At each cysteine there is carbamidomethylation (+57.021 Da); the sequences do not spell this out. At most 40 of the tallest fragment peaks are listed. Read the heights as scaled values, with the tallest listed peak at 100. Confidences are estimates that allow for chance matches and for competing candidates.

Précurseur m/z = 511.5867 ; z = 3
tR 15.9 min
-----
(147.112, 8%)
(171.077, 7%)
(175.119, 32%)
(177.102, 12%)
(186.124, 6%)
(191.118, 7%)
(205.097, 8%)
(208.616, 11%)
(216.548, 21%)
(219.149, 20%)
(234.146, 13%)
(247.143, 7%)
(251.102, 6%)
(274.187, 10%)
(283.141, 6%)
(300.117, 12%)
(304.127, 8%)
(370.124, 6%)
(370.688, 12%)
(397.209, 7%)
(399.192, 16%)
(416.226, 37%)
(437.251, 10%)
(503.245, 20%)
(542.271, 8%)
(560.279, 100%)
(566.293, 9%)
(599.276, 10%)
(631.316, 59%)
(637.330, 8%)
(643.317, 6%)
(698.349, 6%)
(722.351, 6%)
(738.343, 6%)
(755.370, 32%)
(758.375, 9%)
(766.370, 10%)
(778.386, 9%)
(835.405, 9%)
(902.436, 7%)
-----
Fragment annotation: 175.119 is y1, 416.226 is y4, 208.616 is y4²⁺, 560.279 is y6, 631.316 is y7, 778.386 is y8, 835.405 is y9, 599.276 is b6, 698.349 is b7, 755.370 is b8, 902.436 is b9, 542.271 is y6-H2O, 283.141 is b3-NH3, 738.343 is b8-NH3, 171.077 is internal P(+15.99)G, 177.102 is internal GF-CO, 186.124 is internal GK, 205.097 is internal GF, 300.117 is internal P(+15.99)GE
Top candidate: NGKP(+15.99)GEVGFAGSP(+15.99)GAR
Probability correct: 0.40
Not ruled out: -

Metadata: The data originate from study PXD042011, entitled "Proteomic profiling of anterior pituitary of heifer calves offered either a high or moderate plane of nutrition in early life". Species sampled: Bos taurus. Sample details: material: anterior pituitary; time: 21 weeks of age. Proteolysis was carried out with trypsin. Instrument: Q Exactive HF, HCD.